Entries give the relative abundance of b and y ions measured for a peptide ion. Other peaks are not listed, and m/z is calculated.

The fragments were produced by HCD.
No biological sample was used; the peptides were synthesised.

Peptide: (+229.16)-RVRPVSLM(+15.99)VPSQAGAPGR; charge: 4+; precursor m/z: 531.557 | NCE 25
165.100 90 y3(2+)
175.119 20 y1
200.619 20 y4(2+)
232.140 10 y2
264.648 60 y6(2+)
328.677 50 y7(2+)
329.193 320 y3
395.576 290 b8(3+)
400.230 90 y4
420.720 290 y9(2+)
428.599 310 b9(3+)
457.252 829 y5
460.950 70 b10(3+)
470.254 10 y10(2+)
489.960 270 b11(3+)
528.289 659 y6
532.647 280 b12(3+)
556.326 290 b13(3+)
575.333 130 b14(3+)
592.860 270 b8(2+)
599.012 40 b15(3+)
642.395 999 b9(2+)
656.347 150 y7
734.437 300 b11(2+)
743.379 120 y8
798.466 370 b12(2+)
833.985 30 b13(2+)
840.432 120 y9
862.496 70 b14(2+)
898.014 30 b15(2+)

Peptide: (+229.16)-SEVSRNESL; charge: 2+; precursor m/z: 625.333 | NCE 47
132.102 160 y1
219.134 160 y2
317.202 220 b1
394.727 140 b5(2+)
446.245 999 b2
451.748 50 b6(2+)
516.270 60 b7(2+)
545.313 589 b3
559.786 40 b8(2+)
618.321 40 y5
632.345 320 b4
705.353 70 y6
788.446 20 b5
804.421 120 y7
933.464 40 y8

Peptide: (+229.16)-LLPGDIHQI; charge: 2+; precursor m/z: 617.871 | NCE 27
260.160 100 y2
343.254 40 b1
397.219 130 y3
456.338 110 b2
488.295 410 b7(2+)
510.303 210 y4
552.324 999 b8(2+)
725.440 420 b5
779.405 50 y7
838.524 270 b6
892.489 20 y8
975.582 150 b7

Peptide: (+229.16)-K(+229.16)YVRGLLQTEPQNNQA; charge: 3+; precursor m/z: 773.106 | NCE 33
218.114 80 y2
332.156 20 y3
446.199 20 y4
503.334 30 b4(2+)
587.428 20 b1
588.387 40 b6(2+)
644.929 70 b7(2+)
671.311 70 y6
708.958 170 b8(2+)
750.491 40 b2
759.482 130 b9(2+)
824.003 999 b10(2+)
872.530 50 b11(2+)
936.559 180 b12(2+)
993.580 140 b13(2+)
1050.602 100 b14(2+)

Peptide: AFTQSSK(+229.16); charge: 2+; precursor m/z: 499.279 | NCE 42
219.113 270 b2
320.160 50 b3
376.276 390 y1
463.308 519 y2
550.340 999 y3
678.398 160 y4
779.446 100 y5

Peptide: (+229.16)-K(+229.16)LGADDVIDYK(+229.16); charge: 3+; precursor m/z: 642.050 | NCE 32
294.218 42 b1(2+)
350.760 42 b2(2+)
376.276 83 y1
414.789 42 b4(2+)
472.302 416 b5(2+)
529.816 999 b6(2+)
539.339 375 y2
579.350 375 b7(2+)
635.892 166 b8(2+)
654.366 333 y3
693.406 458 b9(2+)
767.450 208 y4
866.518 166 y5
981.545 125 y6
1058.625 42 b6

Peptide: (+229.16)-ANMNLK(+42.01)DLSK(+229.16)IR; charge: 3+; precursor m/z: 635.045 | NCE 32
175.119 180 y1
288.203 30 y2
301.207 60 b1
323.234 10 y3(2+)
366.750 30 y4(2+)
415.250 50 b2
423.292 999 y5(2+)
480.806 40 y6(2+)
529.779 10 b7(2+)
546.291 50 b3
565.858 30 y7(2+)
622.400 40 y8(2+)
629.837 10 b9(2+)
645.461 10 y3
660.334 120 b4
679.422 30 y9(2+)
732.493 30 y4
744.942 30 y10(2+)
773.418 90 b5
801.964 70 y11(2+)
808.466 60 b10(2+)
845.577 30 y5
865.008 110 b11(2+)
960.604 40 y6
1058.550 180 b7
1130.709 10 y7

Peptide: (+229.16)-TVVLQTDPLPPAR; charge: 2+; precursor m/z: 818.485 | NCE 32
175.119 50 y1
331.218 100 b1
343.209 20 y3
430.286 150 b2
440.262 120 y4
529.355 190 b3
642.439 120 b4
650.398 999 y6
765.425 20 y7
770.497 80 b5
866.473 30 y8
871.545 30 b6
986.572 500 b7
994.532 50 y9
1083.625 20 b8
1107.616 80 y10
1196.709 70 b9
1206.684 70 y11
1305.753 50 y12
1461.851 10 b12

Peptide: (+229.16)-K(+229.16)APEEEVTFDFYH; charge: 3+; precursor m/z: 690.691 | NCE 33
156.077 919 y1
294.218 30 b1(2+)
319.140 150 y2
329.736 40 b2(2+)
442.784 60 b4(2+)
466.208 50 y3
507.305 100 b5(2+)
571.827 320 b6(2+)
581.235 10 y4
587.428 50 b1
621.361 320 b7(2+)
671.885 250 b8(2+)
745.419 60 b9(2+)
802.932 999 b10(2+)
829.352 10 y6
876.466 110 b11(2+)
957.998 30 b12(2+)
1013.603 10 b5
1142.646 30 b6
1241.714 20 b7

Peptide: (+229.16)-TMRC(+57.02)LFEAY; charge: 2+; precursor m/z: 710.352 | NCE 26
182.081 110 y1
253.118 130 y2
331.218 30 b1
389.699 60 b4(2+)
446.241 60 b5(2+)
519.775 140 b6(2+)
584.296 999 b7(2+)
618.359 40 b3
619.815 909 b8(2+)
891.474 70 b5
1038.543 80 b6
1089.486 50 y8
1167.585 150 b7
1238.622 80 b8

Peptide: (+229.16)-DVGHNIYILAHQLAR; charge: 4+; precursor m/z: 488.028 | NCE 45
175.119 310 y1
246.156 90 y2
312.682 90 y5(2+)
319.677 410 b4(2+)
345.197 460 b1
348.201 20 y6(2+)
359.240 140 y3
376.698 999 b5(2+)
404.743 20 y7(2+)
433.240 220 b6(2+)
444.266 240 b2
461.285 20 y8(2+)
487.299 280 y4
501.287 829 b3
514.772 30 b7(2+)
624.358 150 y5
638.346 130 b4
695.395 180 y6
752.389 50 b5
808.479 140 y7
865.473 20 b6
921.563 40 y8
1084.626 20 y9

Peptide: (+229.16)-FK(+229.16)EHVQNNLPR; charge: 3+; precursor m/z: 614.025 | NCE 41
175.119 310 y1
272.172 110 y2
367.752 20 b2(2+)
377.239 40 b1
385.256 20 y3
432.273 140 b3(2+)
499.299 40 y4
500.803 260 b4(2+)
550.337 100 b5(2+)
613.342 999 y5
671.388 60 b7(2+)
728.409 70 b8(2+)
732.418 20 y10(2+)
734.497 10 b2
741.400 90 y6
840.469 80 y7
863.539 20 b3
977.528 80 y8
1000.598 20 b4
1106.570 40 y9

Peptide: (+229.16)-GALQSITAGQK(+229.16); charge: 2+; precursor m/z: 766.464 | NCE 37
287.192 357 b1
358.229 951 b2
376.276 856 y1
471.313 856 b3
504.334 214 y2
561.356 785 y3
599.371 856 b4
632.393 690 y4
686.403 856 b5
733.441 999 y5
799.488 571 b6
846.525 333 y6
900.535 523 b7
933.557 738 y7
971.572 309 b8
1028.594 190 b9
1061.615 333 y8
1156.652 262 b10
1174.699 333 y9
1245.736 95 y10

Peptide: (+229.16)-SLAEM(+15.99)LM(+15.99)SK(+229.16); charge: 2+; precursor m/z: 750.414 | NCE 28
317.202 749 b1
376.276 500 y1
430.286 999 b2
463.308 749 y2
501.323 749 b3
610.343 250 y3
630.366 999 b4
777.401 250 b5